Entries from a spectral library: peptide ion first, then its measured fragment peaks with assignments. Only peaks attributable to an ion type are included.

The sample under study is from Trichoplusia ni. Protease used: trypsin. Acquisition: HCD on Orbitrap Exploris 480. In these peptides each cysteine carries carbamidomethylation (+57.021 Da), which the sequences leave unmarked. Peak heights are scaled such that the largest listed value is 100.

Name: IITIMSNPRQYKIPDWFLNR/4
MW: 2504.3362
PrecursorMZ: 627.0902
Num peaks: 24
175.121 6 y1
187.145 90 internal-IT-CO
197.130 5 internal-IT-H2O
199.182 81 a2
213.088 11 internal-PD
215.140 31 internal-IT
227.177 22 b2
310.215 8 b3-H2O
328.226 5 b3
402.249 7 y3
474.243 20 y7(2+)
549.319 7 y4
616.339 5 y14(3+)
673.383 11 internal-PRQYK
735.398 39 y5
760.405 6 y18(3+)
850.426 17 y6
866.977 9 y13(2+)
947.479 100 y7
967.516 21 y15(2+)
968.014 27 y15(2+) 13C
1024.516 11 y16-NH3(2+)
1033.032 59 y16(2+)
1089.576 5 y17(2+)
Reliability: almost certain

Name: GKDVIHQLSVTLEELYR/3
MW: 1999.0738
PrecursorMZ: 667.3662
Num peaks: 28
175.121 21 y1
186.125 33 b2
187.145 23 internal-TL-CO
215.141 10 internal-TL
266.127 16 internal-HQ
301.153 12 b3
338.185 13 y2
379.211 10 internal-IHQ
389.716 26 b7(2+)
451.270 21 y3
465.248 10 internal-DVIH
480.769 12 b9-H2O(2+)
489.775 14 b9(2+)
580.313 39 y4
580.830 10 b11-H2O(2+)
650.367 23 b6
691.347 9 y5-H2O
709.357 100 y5
744.401 12 y12(2+)
778.426 16 b7
822.442 65 y6
923.490 94 y7
960.534 9 b9-H2O
978.545 16 b9
1022.562 25 y8
1109.592 57 y9
1222.677 28 y10
1350.735 15 y11
Reliability: almost certain